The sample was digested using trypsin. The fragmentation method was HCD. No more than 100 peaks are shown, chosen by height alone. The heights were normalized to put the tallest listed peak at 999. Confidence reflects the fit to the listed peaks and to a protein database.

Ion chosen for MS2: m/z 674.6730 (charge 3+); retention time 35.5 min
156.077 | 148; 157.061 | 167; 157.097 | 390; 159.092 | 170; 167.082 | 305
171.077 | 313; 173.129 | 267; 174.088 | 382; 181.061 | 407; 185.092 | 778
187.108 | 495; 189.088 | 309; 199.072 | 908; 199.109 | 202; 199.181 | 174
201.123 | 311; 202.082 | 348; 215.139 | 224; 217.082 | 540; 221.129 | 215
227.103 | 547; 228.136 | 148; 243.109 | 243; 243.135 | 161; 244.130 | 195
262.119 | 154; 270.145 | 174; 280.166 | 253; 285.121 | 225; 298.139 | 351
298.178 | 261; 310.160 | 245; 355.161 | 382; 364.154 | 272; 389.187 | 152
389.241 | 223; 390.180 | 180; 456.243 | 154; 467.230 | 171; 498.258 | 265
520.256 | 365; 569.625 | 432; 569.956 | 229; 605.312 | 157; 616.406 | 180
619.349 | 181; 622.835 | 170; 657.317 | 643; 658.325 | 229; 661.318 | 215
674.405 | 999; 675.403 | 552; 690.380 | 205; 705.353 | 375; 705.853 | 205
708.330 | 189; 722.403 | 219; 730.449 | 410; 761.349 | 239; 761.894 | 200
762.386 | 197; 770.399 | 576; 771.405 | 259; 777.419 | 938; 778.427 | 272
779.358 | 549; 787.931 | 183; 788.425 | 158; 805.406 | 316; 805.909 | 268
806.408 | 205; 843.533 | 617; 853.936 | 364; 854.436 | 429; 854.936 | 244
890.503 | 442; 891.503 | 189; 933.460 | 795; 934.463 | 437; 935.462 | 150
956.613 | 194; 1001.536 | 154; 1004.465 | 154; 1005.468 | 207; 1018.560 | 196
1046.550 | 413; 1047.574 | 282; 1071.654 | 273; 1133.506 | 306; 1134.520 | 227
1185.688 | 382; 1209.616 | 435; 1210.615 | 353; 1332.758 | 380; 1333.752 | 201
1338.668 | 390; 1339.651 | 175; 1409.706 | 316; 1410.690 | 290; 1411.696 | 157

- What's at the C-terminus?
  Lysine, K.

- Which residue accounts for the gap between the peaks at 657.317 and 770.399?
  The step is 113.082; leucine or isoleucine (L/I) has residue mass 113.084 and matches it.

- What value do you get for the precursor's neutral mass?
  2020.997 Da, the result of (m/z minus 1.00728) times 3.

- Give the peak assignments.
  b2-H2O 199.072 | y7 933.460 | y5 657.317 | y6 770.399 | b2 217.082 | y7+i 934.463 | y9 1209.616 | y14(3+) 569.625 | y14(2+)+i 854.436 | y8 1046.550 | y10 1338.668 | y11(2+) 705.353 | y4 520.256 | y14(2+) 853.936 | y9+i 1210.615 | b3-H2O 298.139 | y13(2+) 805.406 | y11 1409.706 | a2 189.088 | internal-AEY 364.154 | y13(2+)+i 805.909 | internal-PSIAE 498.258 | internal-PSI 298.178 | y6+i 771.405 | internal-PSI-H2O 280.166 | y14(2+)+2i 854.936 | y14(3+)+i 569.956 | y5+i 658.325 | y10-NH3(2+) 661.318 | y11(2+)+i 705.853 | y13(2+)+2i 806.408 | y12(2+) 761.894 | y7(2+) 467.230 | y9(2+) 605.312 | y3-NH3 389.187 | y7+2i 935.462

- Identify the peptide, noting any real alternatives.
  ESVPSIAEYLYLHNQMK, 99%
Likely co-fragmented peptide: DKDTTFAPEQISAMVLEK, 3+, precursor 675.01. Ions: b2 244.130 | y3 389.241 | y5 619.349 | y7 777.419 | b7 779.358 | y8 890.503 | y9 1018.560